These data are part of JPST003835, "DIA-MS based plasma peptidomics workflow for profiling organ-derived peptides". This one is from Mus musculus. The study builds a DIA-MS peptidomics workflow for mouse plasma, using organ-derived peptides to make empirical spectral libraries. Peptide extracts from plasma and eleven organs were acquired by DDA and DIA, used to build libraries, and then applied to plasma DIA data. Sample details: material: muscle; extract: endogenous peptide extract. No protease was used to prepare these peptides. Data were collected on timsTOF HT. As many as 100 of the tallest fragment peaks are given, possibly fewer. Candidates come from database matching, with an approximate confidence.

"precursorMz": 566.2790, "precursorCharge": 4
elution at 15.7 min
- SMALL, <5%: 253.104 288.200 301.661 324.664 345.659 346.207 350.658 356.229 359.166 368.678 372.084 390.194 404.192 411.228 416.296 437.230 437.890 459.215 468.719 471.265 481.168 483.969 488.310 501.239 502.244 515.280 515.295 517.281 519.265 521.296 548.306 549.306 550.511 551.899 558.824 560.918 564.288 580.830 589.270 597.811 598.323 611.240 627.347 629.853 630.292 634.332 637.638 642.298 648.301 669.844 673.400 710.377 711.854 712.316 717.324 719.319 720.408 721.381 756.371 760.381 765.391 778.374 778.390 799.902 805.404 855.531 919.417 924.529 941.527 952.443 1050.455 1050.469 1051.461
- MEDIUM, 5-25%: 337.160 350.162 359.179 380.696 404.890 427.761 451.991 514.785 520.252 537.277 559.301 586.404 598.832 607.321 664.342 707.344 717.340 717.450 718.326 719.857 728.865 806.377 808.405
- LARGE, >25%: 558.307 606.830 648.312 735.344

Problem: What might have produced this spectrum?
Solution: ERFSQSAEDPSSSHMGIKIR
Reliability: secure, 99%

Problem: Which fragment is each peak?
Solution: 606.83 y11++, 648.31 b5+, 735.34 b6+, 558.31 y10++, 664.34 y12++, 404.89 y11+++, 586.40 y5+, 728.87 y13++, 806.38 b7+, 520.25 b4+, 718.33 b6-NH3+, 514.79 y9++, 719.86 y13-H2O++, 717.45 y6+, 427.76 y7++, 707.34 a6+, 598.32 y11-NH3++, 502.24 b4-H2O+, 549.31 y10-H2O++, 471.27 y8++, 1051.46 b9+ isotope, 941.53 y8+, 416.30 y3+, 324.66 b5++, 778.39 a7+, 519.27 internal-RFSQ, 717.32 b6-H2O+, 359.17 b6-H2O++, 288.20 y2+, 1050.46 b9+, 459.22 b8-H2O++, 630.29 b5-H2O+

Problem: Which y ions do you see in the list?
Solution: y2, y3, y5, y6, y7, y8, y9, y10, y11, y12 and y13.